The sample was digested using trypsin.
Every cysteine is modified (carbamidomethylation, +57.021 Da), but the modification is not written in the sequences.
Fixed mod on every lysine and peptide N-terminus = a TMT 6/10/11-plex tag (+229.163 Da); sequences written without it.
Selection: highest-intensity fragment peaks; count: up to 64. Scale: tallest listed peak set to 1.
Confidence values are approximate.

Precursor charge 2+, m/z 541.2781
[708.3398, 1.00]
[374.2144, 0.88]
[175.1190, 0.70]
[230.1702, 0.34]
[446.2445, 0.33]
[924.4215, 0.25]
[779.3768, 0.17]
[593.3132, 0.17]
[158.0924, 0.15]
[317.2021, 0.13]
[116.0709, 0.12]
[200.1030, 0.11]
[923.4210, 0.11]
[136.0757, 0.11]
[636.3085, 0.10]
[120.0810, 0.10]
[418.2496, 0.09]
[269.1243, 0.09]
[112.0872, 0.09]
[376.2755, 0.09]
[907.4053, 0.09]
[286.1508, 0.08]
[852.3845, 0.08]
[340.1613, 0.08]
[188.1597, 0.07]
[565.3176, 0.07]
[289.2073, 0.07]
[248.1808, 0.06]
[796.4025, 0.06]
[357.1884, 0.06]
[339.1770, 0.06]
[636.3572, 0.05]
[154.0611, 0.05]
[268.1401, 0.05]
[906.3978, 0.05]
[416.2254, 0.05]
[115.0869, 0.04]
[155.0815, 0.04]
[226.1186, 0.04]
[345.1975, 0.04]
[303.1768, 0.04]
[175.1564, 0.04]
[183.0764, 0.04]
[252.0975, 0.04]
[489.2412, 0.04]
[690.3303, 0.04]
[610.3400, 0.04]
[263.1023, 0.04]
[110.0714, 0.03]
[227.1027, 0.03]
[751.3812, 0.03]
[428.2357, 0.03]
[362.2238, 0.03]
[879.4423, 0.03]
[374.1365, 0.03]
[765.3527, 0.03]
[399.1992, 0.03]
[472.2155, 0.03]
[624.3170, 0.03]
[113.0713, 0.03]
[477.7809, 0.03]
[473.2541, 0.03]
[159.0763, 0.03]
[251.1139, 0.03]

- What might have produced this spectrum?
  1) SEFDAQR	confident

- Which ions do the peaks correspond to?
  708.3398	b4
374.2144	y3
175.1190	y1
230.1702	cleaved tag
446.2445	b2
779.3768	b5
593.3132	b3
158.0924	y1-NH3
317.2021	b1
200.1030	AQ internal
636.3085	y5
120.0810	immonium F
418.2496	a2
112.0872	immonium R-NH3
286.1508	y2-NH3
565.3176	a3
289.2073	a1
357.1884	y3-NH3
303.1768	y2
489.2412	y4
690.3303	b4-H2O
263.1023	FD internal
751.3812	a5
428.2357	b2-H2O
765.3527	y6
472.2155	y4-NH3

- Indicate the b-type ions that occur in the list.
  b1, b2, b3, b4 and b5.